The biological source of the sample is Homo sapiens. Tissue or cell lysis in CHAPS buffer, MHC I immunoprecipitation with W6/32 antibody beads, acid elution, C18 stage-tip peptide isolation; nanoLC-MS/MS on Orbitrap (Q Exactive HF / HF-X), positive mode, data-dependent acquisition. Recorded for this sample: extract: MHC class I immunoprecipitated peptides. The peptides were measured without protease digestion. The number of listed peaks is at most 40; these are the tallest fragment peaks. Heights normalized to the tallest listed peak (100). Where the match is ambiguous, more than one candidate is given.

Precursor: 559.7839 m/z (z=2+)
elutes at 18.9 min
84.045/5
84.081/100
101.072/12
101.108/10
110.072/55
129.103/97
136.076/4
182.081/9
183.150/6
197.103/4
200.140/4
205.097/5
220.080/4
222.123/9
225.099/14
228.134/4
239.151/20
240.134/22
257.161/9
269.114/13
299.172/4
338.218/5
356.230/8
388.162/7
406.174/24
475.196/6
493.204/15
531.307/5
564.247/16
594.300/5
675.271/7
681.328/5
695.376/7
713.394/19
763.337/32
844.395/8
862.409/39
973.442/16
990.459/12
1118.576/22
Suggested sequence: KQVAQASHSY
P(correct): 0.99
Formula: C48H75N15O16 | Calculated monoisotopic mass: 1117.5516 Da | Precursor error: +1.5 ppm | Explained intensity: 76% | Source protein: Protein SCO2 homolog, mitochondrial (SCO2, O43819) | Residues: 196-205 | Order not shown by the fragments: A4-Q5
What each peak is:
84.045  imm(Q-NH3)
84.081  imm(K-NH3)
101.072  imm(Q)
101.108  a1
110.072  imm(H)
136.076  imm(Y)
182.081  y1
197.103  SH-CO internal
200.140  QV-CO internal
225.099  SH internal
228.134  QV internal
239.151  b2-H2O
240.134  b2-NH3
257.161  b2
269.114  y2
299.172  QVA internal
338.218  b3-H2O
356.230  b3
388.162  y3-H2O
406.174  y3
475.196  y4-H2O
493.204  y4
564.247  y5
675.271  y6-NH3
695.376  b7-H2O
713.394  b7
763.337  y7
844.395  y8-H2O
862.409  y8
973.442  y9-NH3
990.459  y9